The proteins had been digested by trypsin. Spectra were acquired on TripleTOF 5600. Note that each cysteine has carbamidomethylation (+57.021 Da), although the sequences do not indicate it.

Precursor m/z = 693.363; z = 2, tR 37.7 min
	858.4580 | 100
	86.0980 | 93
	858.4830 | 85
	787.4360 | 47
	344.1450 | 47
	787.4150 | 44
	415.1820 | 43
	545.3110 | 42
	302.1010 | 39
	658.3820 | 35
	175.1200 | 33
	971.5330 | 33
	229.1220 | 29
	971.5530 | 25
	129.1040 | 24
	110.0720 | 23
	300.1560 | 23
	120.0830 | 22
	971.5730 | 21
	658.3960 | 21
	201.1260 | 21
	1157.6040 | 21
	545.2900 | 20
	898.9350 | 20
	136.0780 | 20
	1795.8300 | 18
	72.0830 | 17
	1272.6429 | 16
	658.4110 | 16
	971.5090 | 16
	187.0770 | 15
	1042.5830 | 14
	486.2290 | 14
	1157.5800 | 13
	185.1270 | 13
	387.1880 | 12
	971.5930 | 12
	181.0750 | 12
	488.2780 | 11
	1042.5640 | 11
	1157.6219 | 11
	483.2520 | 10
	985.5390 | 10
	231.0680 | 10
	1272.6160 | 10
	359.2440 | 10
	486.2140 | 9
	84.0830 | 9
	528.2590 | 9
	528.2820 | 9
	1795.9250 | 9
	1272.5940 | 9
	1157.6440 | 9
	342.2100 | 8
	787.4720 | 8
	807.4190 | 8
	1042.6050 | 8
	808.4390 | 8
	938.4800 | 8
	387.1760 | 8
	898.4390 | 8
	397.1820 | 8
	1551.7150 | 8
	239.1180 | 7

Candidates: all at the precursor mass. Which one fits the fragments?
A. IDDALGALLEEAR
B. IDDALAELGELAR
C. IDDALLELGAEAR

Answer: B (IDDALAELGELAR). How many b and y ions match? 10 for A, 16 for B and 10 for C.

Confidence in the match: secure, 99%
Peak annotations: 858.4580: y8; 86.0980: imm L/I; 787.4360: y7; 344.1450: b3; 415.1820: b4; 545.3110: y5; 658.3820: y6; 175.1200: y1; 229.1220: b2; 971.5530: y9; 300.1560: internal DAL; 201.1260: a2; 1272.6429: y12; 1042.5830: y10; 185.1270: internal AL; 387.1880: a4; 488.2780: y4; 1157.6219: y11; 359.2440: y3; 528.2590: b5; 528.2820: y5-NH3; 342.2100: y3-NH3; 898.4390: b9